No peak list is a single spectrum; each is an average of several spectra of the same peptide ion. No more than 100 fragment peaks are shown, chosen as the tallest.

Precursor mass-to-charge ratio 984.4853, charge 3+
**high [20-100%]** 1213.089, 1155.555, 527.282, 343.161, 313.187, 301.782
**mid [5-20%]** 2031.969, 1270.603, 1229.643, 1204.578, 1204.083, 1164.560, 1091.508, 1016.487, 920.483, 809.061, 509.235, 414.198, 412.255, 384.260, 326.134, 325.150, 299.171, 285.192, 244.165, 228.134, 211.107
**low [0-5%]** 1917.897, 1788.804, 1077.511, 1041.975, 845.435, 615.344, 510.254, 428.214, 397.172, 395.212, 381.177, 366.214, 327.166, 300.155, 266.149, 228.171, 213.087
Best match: LAQVDPPAQPTMETQDRVETENTGVKP (prob. 90%)
Modified residues: none
Elemental formula: C124H203N35O46S
Explained intensity: 78%
Organism: Escherichia coli
Order not fixed by the main ion series: L1-Q3, P7-Q9, P10-D16, R17-E19, T20-E21, N22-V25, K26-P27
Annotation: 213.09 = DP internal | 228.13 = QV internal | 228.17 = VK internal | 244.17 = y2 | 266.15 = PPA internal | 285.19 = a3 | 299.17 = y6-H2O^2 | 313.19 = b3 | 327.17 = QPT internal | 343.16 = QVD internal | 381.18 = DPPA internal | 384.26 = a4 | 412.26 = b4 | 414.20 = AQVD internal | 510.25 = b5-NH3 | 527.28 = b5 | 615.34 = y6 | 845.44 = y8 | 920.48 = b9 | 1016.49 = y18^2 | 1155.56 = y21-H2O^2 | 1164.56 = y21^2 | 1204.08 = y22-H2O^2 | 1204.58 = y22-NH3^2 | 1213.09 = y22^2 | 1229.64 = y11 | 1270.60 = y23^2 | 1917.90 = y17-NH3 | 2031.97 = y18

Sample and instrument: The sample is from Escherichia coli. Spectra were acquired by HCD fragmentation.